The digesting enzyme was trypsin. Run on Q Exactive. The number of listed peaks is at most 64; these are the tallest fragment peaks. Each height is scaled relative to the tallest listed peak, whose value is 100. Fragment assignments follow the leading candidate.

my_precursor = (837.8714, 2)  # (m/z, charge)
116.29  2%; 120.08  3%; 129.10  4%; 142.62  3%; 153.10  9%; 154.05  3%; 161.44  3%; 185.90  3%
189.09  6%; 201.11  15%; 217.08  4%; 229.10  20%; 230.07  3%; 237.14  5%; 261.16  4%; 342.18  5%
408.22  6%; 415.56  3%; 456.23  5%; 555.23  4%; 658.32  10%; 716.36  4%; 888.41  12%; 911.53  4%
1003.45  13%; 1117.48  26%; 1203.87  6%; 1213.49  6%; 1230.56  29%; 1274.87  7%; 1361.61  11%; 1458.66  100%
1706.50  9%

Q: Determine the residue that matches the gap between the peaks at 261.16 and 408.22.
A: gap=147.06; residue=phenylalanine (F); residue mass=147.07

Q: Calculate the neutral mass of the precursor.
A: Applying (m/z − 1.00728) × 2 yields 1673.728 Da.

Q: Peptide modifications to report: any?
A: The answer is no.

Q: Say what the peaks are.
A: y2+ +NK 261.16; y3+ +F 408.22; y5+ +SY 658.32; y7+ +TE 888.41; y8+ +D 1003.45; y9+ +N 1117.48; y10+ +L 1230.56; y11+ +M 1361.61; y12+ +P 1458.66; b2+ +SE 217.08; y1-H2O+ 129.10; a2+ 189.09; PM-CO internal 201.11; PM internal 229.10; PML internal 342.18; imm(F) 120.08

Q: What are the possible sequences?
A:
1. SEPMLNDTESYFNK (firm)

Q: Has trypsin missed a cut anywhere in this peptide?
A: Count: 0.

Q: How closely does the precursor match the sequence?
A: Error in ppm: +2.4 (calculated m/z 837.8694).

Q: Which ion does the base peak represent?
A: m/z 1458.66: y12+, the last 12 residues (PMLNDTESYFNK), charge 1+.